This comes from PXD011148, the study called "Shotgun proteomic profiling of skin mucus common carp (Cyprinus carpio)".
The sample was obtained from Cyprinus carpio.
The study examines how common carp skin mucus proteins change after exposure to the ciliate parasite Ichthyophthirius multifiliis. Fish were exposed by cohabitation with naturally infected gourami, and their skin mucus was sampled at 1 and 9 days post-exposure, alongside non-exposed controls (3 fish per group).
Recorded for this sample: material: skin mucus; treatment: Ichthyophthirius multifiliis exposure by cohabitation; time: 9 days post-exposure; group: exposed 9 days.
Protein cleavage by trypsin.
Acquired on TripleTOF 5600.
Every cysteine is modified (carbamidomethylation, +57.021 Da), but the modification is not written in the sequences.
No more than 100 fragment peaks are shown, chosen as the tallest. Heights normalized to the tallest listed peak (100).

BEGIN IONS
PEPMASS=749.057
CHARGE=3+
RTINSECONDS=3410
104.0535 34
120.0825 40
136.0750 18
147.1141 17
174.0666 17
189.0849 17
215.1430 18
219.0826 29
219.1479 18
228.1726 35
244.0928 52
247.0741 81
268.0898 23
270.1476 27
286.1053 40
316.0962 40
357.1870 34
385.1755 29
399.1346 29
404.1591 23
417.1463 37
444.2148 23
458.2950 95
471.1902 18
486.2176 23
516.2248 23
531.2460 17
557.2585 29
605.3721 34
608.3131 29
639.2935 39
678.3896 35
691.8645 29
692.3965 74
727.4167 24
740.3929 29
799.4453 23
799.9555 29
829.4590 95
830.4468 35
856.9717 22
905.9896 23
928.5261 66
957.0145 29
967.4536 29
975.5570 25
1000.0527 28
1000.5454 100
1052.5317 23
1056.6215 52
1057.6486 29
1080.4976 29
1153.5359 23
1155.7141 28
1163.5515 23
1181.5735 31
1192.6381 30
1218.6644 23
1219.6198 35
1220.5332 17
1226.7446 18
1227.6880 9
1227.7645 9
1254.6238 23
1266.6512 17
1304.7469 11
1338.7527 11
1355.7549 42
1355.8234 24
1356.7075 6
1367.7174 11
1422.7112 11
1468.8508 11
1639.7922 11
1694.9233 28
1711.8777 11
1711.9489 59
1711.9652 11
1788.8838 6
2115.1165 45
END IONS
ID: MDSTVNEIEAVKVHSFPTLK, probability 99%
PTMs: none | Theoretical neutral mass: 2244.1460 Da | Matched intensity: 45% | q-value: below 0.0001 | Precursor neutral mass: 2244.149 Da
Peaks accounted for:
104.0535 → immonium M
120.0825 → immonium F
147.1141 → y1
219.0826 → a2
228.1726 → internal VK
244.0928 → internal NE
247.0741 → b2
316.0962 → b3-H2O
417.1463 → b4-H2O
458.2950 → y4
486.2176 → internal NEIE
605.3721 → y5
678.3896 → y12++
692.3965 → y6
799.4453 → y14++
829.4590 → y7
905.9896 → y16++
928.5261 → y8
1000.0527 → y18++
1056.6215 → y9
1226.7446 → y11
1338.7527 → y12-NH3
1355.7549 → y12
1468.8508 → y13
1694.9233 → y15-NH3
1711.9489 → y15